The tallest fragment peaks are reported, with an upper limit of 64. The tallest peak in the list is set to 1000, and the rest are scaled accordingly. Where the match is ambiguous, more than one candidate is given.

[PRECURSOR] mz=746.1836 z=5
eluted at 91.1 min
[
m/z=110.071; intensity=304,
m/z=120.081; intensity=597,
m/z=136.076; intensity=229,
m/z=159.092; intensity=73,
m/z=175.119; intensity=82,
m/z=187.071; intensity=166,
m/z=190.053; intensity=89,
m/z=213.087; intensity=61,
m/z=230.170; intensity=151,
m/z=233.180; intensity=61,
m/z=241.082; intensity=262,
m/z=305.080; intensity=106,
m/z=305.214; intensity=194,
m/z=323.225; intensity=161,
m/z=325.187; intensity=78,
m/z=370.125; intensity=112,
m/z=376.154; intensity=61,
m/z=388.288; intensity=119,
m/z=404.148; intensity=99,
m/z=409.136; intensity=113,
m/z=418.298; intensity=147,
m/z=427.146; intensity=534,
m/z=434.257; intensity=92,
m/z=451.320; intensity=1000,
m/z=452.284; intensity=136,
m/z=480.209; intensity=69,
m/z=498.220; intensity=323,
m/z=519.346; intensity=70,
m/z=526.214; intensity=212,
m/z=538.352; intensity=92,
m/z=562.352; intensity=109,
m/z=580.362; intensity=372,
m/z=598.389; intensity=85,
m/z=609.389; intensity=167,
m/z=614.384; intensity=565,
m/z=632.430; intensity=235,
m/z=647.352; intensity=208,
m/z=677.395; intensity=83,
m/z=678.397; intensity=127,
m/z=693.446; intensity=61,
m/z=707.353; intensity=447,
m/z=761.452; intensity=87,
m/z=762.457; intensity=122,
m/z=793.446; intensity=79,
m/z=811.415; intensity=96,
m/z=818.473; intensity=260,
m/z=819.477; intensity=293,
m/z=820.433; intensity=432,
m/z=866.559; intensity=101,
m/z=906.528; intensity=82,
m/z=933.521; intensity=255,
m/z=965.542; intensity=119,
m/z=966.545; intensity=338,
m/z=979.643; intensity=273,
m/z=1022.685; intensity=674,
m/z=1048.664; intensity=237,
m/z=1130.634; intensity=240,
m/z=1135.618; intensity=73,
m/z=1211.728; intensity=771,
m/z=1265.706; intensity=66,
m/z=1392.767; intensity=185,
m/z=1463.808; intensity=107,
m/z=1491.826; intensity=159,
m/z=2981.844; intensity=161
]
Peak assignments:
451.320	y1 +K[+304.2071]
580.362	y2 +E
693.446	y3 +L
434.257	b1 +[+304.2071]-E
866.559	b2 +K[+304.2071]
979.643	b3 +L
1130.634	b4 +C[+47.9847]
647.352	b5++ +Y
1392.767	b6 +V
1463.808	b7 +A
562.352	y2-H2O
120.081	imm(F)
136.076	imm(Y)
305.214	whole tag
Best match: [+304.2071]-EK[+304.2071]LC[+47.9847]YVALDFEQEM[+15.9949]ATAASSSSLEK[+304.2071]
Probability: 40%
Other candidates: none in contention
Precursor neutral mass: 3725.882 Da

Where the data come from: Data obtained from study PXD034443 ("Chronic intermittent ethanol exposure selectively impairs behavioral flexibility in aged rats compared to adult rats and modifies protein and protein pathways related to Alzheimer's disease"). The biological material was derived from Rattus norvegicus. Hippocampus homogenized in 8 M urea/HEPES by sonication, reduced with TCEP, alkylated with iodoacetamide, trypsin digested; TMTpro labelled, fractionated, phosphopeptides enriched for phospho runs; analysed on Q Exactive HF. Sample conditions: material: hippocampus; time: young adult (8 weeks old at start); tmt mix: ethanol gavage and water gavage rats; fraction: 21. Proteins were digested with trypsin. Spectrometer: Q Exactive HF.